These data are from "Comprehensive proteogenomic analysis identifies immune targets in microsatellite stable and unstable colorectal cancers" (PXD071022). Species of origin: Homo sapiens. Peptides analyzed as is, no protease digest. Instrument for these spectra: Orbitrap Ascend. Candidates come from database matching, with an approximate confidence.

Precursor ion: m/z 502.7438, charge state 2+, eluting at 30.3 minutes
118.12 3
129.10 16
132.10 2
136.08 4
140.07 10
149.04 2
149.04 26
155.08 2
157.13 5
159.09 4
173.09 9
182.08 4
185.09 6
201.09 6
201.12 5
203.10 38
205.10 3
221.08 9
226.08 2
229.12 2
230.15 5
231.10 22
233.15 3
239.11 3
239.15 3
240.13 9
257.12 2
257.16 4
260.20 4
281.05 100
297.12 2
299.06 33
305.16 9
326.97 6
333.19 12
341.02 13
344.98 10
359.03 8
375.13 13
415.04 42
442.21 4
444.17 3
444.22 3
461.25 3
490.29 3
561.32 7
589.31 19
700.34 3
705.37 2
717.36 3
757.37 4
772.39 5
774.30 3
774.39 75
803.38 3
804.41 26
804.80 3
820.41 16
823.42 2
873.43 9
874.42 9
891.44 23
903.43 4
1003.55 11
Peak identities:
ion	m/z
imm. W	159.09
a2	203.10
y1	205.10
b2	231.10
QGA internal	257.12
y2	333.19
y3	461.25
y5	589.31
y6-NH3	700.34
y6	717.36
y7-NH3	757.37
y7	774.39
y8	903.43
ID: TEGQGAQKW
Estimated confidence: confident, 99%
Not ruled out: none in contention
PTMs: none | Elemental formula: C43H65N13O15 | Calculated mass: 1003.4723 Da | Precursor mass error: +0.7 ppm | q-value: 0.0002 | Species: Homo sapiens | Order not fixed by the main ion series: G5-A6
Probably mixed in: IADKTENTL, 2+, precursor 502.77. Ions: y1 132.10, y2 233.15, y6 705.37, b7 772.39, y7 820.41, b8 873.43, y8 891.44